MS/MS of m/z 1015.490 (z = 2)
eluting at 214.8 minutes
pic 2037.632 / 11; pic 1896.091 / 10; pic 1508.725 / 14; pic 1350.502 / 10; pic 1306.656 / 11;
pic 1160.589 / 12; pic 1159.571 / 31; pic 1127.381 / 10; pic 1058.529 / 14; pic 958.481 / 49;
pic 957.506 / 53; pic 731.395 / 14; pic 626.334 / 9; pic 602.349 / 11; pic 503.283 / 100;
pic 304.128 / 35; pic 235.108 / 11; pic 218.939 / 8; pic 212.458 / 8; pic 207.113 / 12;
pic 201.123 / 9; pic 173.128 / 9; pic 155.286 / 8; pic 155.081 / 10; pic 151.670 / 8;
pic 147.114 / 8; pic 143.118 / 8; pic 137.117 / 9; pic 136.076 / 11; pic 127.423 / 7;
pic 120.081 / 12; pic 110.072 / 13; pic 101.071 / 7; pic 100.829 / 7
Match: SFSLSSN[+0.9840]FTTPEEVPTGTK
Match probability: 90%
Competing matches: SFSLSSNFTTPEEVPTGTK as its M+1 isotope (confidence 10%)
Explained intensity: 62%
Bond coverage: 10 of 18
Protein: Zinc finger protein with KRAB and SCAN domains 1 (ZKSCAN1, P17029)
Location: 357-375
Precursor neutral mass: 2028.965 Da
Residues whose order the peaks leave open: S1-F2, S3-S5, S6-N7, P11-E12, P15-T18
Labelled peaks (top candidate): 147.114 is y1 +K, 503.283 is y5, 602.349 is y6 +V, 731.395 is y7 +E, 957.506 is y9 +PE, 1058.529 is y10 +T, 1159.571 is y11 +T, 1306.656 is y12 +F, 1508.725 is y14 +SN[+0.9840], 235.108 is b2 +SF, 304.128 is b3-H2O, 207.113 is a2, 173.128 is SL-CO internal, 201.123 is SL internal, 120.081 is Imm-F

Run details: The analysed material came from Homo sapiens. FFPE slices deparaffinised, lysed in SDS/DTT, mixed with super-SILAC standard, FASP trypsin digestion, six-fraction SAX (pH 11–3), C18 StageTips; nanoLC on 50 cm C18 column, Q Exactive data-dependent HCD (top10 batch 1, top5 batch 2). Conditions of this sample: material: formalin-fixed paraffin-embedded tumor tissue; clinical group: diffuse large B-cell lymphoma; mixed: patient tumor and super-SILAC cell line standard; extract: tryptic peptides, strong anion exchange fractionation. Digestion of the proteins employed trypsin. Fragmentation used: HCD.